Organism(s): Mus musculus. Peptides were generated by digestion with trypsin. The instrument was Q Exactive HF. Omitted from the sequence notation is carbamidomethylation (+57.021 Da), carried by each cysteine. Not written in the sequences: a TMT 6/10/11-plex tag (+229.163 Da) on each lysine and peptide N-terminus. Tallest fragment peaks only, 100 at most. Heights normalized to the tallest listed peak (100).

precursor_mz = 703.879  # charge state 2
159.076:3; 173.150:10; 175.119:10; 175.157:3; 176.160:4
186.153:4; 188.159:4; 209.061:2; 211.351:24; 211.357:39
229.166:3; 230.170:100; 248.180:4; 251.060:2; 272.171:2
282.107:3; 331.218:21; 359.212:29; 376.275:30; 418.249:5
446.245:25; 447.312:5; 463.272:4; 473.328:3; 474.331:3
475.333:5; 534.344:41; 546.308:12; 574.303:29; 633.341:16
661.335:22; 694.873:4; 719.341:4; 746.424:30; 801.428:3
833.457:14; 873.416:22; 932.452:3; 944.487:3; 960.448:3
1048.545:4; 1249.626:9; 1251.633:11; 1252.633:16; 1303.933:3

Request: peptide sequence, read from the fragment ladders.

Precursor at m/z 703.879 and 2+, hence neutral mass 1405.743 Da.

Reading the y ions from the C-terminus, with water plus a proton (19.018) as the start:
y1 376.275: +357.257 = K(+229.16)
y2 447.312: +71.037 = A
y3 534.344: +87.032 = S
y5 746.424: +212.080 = a gap consistent with D + P
y6 833.457: +87.033 = S
y8 1048.545: +215.088 = a gap consistent with N + T, or Q + S
From the last y ion up to MH+: 358.21 = E with the terminal +229.16

Stepping through the b ions from the N-terminus, beginning from a proton (1.007):
b1 359.212: +358.205 = E with the terminal +229.16
b2 446.245: +87.033 = S
b3 574.303: +128.058 = Q
b4 661.335: +87.032 = S
b6 873.416: +212.081 = a gap consistent with D + P
b7 960.448: +87.032 = S
Gap from the last b ion to MH+ - H2O: 428.29 = a gap consistent with A + K(+229.16)

Together the steps give ESQS[gap 212.081]SAK, with each open stretch written as its mass.

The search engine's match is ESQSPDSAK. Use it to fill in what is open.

212.081 Da is PD, whose residues add up to 212.080.
Its calculated mass is 1405.745 Da, and the precursor gives 1405.743.

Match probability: 99%
Peaks accounted for: internal SA 159.076, cleaved tag 230.170, a1 331.218, b1 359.212, y1 376.275, a2 418.249, b2 446.245, y2 447.312, y3 534.344, a3 546.308, b3 574.303, a4 633.341, b4 661.335, p-H2O++ 694.873, y5 746.424, y6 833.457, b6 873.416, a7 932.452, y7-NH3 944.487, b7 960.448, y8 1048.545